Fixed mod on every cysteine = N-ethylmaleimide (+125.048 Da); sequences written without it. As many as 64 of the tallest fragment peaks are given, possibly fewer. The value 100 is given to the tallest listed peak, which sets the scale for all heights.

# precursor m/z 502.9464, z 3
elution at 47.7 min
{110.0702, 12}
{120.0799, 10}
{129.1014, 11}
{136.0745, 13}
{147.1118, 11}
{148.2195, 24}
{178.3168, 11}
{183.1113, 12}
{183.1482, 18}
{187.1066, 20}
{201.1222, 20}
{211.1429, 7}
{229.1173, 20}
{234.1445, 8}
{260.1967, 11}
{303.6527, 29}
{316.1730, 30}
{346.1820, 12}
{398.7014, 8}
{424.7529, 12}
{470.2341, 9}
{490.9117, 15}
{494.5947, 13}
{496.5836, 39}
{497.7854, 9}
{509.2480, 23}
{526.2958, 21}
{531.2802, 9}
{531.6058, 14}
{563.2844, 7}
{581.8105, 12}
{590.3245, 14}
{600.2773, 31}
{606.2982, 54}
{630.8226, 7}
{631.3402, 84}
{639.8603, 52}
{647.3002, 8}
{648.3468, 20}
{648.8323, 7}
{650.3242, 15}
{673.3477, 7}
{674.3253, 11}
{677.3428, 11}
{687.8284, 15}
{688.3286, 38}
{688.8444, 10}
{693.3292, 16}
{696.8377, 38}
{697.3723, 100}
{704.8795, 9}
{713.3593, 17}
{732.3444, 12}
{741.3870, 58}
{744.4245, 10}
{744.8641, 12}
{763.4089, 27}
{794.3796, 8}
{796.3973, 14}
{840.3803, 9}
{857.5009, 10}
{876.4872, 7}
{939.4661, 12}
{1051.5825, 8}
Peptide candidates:
1) LDVQGHLLPATQSK	99%
Calculated mass: 1505.8202 Da | Error: -1.9 ppm | Explained intensity: 40% | Backbone bonds with an ion: 10 of 13 | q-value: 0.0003
Assignments: 110.0702 [H immonium], 129.1014 [y1-H2O], 147.1118 [y1], 201.1222 [a2], 229.1173 [b2], 234.1445 [y2], 316.1730 [y6²⁺], 497.7854 [y9²⁺], 526.2958 [y10²⁺], 581.8105 [y11-NH3²⁺], 590.3245 [y11²⁺], 631.3402 [y6], 639.8603 [y12²⁺], 650.3242 [b6], 697.3723 [y13²⁺], 744.4245 [y7], 763.4089 [b7], 857.5009 [y8], 876.4872 [b8], 1051.5825 [y10]

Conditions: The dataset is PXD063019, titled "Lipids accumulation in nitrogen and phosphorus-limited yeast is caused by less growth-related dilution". The study covers Yarrowia lipolytica and Rhodotorula toruloides. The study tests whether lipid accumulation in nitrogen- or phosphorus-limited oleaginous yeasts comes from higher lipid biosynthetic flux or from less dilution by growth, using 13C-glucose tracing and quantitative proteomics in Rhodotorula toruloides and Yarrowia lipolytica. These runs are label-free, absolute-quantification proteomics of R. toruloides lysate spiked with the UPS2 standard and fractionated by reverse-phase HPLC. Conditions of this sample: strain: IFO0880; material: cells; method: label-free data-dependent acquisition, Orbitrap Fusion Lumos. Proteins were proteolysed with trypsin. The fragmentation method was HCD.